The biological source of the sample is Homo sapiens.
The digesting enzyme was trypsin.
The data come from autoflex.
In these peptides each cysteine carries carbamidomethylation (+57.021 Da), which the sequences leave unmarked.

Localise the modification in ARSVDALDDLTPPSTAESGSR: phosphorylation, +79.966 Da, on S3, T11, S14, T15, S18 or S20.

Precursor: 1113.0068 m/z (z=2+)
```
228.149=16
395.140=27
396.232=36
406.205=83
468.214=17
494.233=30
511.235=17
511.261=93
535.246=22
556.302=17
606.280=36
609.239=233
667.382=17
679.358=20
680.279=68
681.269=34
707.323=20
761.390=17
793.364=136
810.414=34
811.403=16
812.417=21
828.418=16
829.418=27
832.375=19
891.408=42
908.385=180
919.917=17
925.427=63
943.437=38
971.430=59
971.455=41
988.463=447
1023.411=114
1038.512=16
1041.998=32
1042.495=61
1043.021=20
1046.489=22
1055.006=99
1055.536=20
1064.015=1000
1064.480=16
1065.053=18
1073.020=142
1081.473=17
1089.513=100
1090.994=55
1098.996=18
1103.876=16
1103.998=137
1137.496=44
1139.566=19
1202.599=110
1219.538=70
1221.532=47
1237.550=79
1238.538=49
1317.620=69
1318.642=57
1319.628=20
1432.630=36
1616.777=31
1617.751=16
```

The signal assigned to b5 at 609.239, b7 at 793.364 and b8 at 908.385 is compatible with S3 and not with T11. S3 accounts for b5 at 609.239, b8 at 908.385 and y10 at 988.463, which S14 cannot do. The evidence from b5 at 609.239, b8 at 908.385 and y10 at 988.463 fits S3 and not T15. It sits on S3: ARS(+79.97)VDALDDLTPPSTAESGSR.

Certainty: firm
Peak assignments:
228.149,b2
395.140,b3
396.232,b4-H3PO4
406.205,y4
511.261,b5-H3PO4
535.246,y5
606.280,y6
609.239,b5
680.279,b6
707.323,y7
761.390,b15-H3PO4^2+
793.364,b7
810.414,b8-H3PO4
891.408,y9
908.385,b8
925.427,b9-H3PO4
971.455,y10-NH3
988.463,y10
1023.411,b9
1038.512,b10-H3PO4
1064.015,p-H3PO4^2+
1089.513,y11
1103.998,p-H2O^2+
1139.566,b11-H3PO4
1202.599,y12
1219.538,b11-H2O
1237.550,b11
1317.620,y13
1432.630,y14
1616.777,y16